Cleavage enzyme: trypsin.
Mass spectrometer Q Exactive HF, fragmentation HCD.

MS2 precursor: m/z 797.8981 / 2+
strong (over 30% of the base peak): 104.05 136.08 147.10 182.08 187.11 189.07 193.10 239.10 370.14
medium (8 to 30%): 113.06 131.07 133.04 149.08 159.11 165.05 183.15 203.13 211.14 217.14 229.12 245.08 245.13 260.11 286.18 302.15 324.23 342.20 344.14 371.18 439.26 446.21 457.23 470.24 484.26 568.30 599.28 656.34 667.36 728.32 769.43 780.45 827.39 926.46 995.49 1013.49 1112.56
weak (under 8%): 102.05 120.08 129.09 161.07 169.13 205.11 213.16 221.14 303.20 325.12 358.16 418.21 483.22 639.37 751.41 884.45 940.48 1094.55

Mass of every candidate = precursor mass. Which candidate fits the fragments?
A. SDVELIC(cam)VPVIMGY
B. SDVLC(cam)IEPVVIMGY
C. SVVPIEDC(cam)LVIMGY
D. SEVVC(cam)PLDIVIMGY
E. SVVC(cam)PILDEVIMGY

Candidate E.

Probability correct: 0.99
Fragment ions:
mz,ion
102.05,imm. E
104.05,imm. M
133.04,imm. C(cam)
136.08,imm. Y
159.11,a2+
161.07,int MG-CO
182.08,y1+
183.15,int PI-CO
187.11,b2+
189.07,int MG
211.14,int PI
213.16,int VI
217.14,int IM-CO
229.12,int LD
239.10,y2+
245.08,int DE
245.13,int IM
260.11,int VC(cam)
286.18,b3+
302.15,int IMG
324.23,int PIL
342.20,int ILD
344.14,int DEV
358.16,int LDE
370.14,y3+
418.21,a4+
439.26,int PILD
446.21,b4+
457.23,int LDEV
470.24,int VC(cam)PI
483.22,y4+
484.26,int C(cam)PIL
568.30,int PILDE
656.34,b6+
667.36,int PILDEV
751.41,b7-H2O+
769.43,b7+
884.45,b8+
995.49,b9-H2O+
1013.49,b9+
1094.55,b10-H2O+
1112.56,b10+